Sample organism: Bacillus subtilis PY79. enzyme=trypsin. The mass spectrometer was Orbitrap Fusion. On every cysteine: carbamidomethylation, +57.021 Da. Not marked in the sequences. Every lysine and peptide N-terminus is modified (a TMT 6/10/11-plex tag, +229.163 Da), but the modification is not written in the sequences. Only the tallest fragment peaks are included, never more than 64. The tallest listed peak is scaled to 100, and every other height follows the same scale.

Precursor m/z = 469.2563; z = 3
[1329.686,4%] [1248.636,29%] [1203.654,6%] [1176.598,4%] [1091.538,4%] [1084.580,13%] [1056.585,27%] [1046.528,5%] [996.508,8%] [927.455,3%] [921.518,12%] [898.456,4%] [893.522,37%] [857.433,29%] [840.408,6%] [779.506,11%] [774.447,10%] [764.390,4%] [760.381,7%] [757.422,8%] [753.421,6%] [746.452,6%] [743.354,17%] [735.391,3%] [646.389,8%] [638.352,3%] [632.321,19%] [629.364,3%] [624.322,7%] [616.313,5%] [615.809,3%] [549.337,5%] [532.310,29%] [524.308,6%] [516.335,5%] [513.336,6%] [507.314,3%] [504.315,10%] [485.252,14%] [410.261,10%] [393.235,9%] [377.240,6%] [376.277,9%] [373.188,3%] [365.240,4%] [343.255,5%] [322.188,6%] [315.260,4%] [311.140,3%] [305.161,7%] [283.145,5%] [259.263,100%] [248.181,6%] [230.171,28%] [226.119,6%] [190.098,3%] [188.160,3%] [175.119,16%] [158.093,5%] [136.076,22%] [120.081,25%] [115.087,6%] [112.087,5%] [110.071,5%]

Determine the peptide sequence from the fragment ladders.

Taking the precursor at m/z 469.2563 with its charge of 3+, we get a neutral mass of 1404.747 Da.

y ladder (C-terminus first), start = water + proton (19.018):
y1 175.119: +156.101 = R
y2 322.188: +147.069 = F
y3 485.252: +163.064 = Y
y4 632.321: +147.069 = F
y5 760.381: +128.060 = Q
y6 857.433: +97.052 = P
MH+ minus the last y ion: 548.32 = a gap that fits R + Y, after taking off the terminal +229.16 (order open)

The b ions, taken from the N-terminus, build up from a proton (1.007):
b1 393.235: +392.228 = Y with the terminal +229.16
b2 549.337: +156.102 = R
b3 646.389: +97.052 = P
b4 774.447: +128.058 = Q
b5 921.518: +147.071 = F
b6 1084.580: +163.062 = Y
Mass difference, last b ion to MH+ minus H2O: 303.16 = a gap that fits F + R (order open)

We match the spectrum to YRPQFYFR, calculated mass 1404.751 Da.

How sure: high
Interpreted peaks: 112.087: immonium R-NH3; 120.081: immonium F; 136.076: immonium Y; 158.093: y1-NH3; 175.119: y1; 226.119: int PQ; 230.171: intact tag; 283.145: int FY-CO; 305.161: y2-NH3; 311.140: int FY; 322.188: y2; 365.240: a1; 373.188: int PQF; 393.235: b1; 485.252: y3; 532.310: b2-NH3; 549.337: b2; 629.364: b3-NH3; 632.321: y4; 646.389: b3; 743.354: y5-NH3; 746.452: a4; 757.422: b4-NH3; 760.381: y5; 774.447: b4; 840.408: y6-NH3; 857.433: y6; 893.522: a5; 921.518: b5; 996.508: y7-NH3; 1056.585: a6; 1084.580: b6